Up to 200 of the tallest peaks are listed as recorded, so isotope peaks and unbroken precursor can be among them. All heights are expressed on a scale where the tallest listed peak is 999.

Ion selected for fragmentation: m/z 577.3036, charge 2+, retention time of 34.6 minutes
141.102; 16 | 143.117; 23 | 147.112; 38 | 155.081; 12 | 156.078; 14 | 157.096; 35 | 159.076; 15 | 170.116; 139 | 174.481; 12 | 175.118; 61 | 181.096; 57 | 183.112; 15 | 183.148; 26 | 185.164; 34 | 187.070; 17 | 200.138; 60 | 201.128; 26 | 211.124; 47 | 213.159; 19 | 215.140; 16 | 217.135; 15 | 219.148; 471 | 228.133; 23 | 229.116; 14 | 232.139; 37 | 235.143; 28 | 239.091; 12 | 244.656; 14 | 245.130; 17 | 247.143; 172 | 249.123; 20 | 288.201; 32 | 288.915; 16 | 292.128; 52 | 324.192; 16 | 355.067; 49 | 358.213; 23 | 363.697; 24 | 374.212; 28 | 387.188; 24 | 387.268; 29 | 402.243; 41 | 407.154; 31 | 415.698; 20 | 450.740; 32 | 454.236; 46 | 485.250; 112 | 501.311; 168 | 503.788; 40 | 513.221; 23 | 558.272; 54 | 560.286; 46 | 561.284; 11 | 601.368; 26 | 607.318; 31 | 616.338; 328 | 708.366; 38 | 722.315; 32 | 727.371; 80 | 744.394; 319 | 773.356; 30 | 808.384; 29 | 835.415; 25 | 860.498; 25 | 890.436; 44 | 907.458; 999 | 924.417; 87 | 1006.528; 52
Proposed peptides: {"FVYQDVNLR": "confident"}
Mods: none
Formula: C53H80N14O15
Theoretical neutral mass: 1152.5928 Da
Precursor mass error: -0.1 ppm
Explained intensity: 66%
Protein: Small ribosomal subunit protein uS3m (RPS3, Q95749)
Residues: 31-39
Neutral mass: 1152.593 Da
Residues whose order the peaks leave open: none
Labelled peaks: 907.46 (y7), 219.15 (a2), 616.34 (y5), 744.39 (y6), 247.14 (b2), 501.31 (y4), 727.37 (y6-17), 175.12 (y1), 200.14 (internal NL-28), 292.13 (internal YQ), 1006.53 (y8), 454.24 (y7^2), 890.44 (y7-17), 402.24 (y3), 288.20 (y2), 407.15 (internal YQD), 363.70 (y6-18^2), 228.13 (internal NL)

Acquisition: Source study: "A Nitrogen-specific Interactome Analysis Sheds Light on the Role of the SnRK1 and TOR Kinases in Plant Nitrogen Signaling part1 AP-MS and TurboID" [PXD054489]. The analysed material came from Arabidopsis thaliana. AP-MS: IgG magnetic bead purification of GSrhino baits, on-bead Trypsin/Lys-C digest. PL-MS: TurboID biotinylation, streptavidin enrichment under denaturing conditions, on-bead digest plus acid elution. Nano-LC on 50 cm µPAC C18 column, Q Exactive DDA top5, positive mode. Recorded for this sample: strain: PSB-D cell culture; material: cell suspension culture cells. Proteins were digested with trypsin. Mass spectrometer: Q Exactive.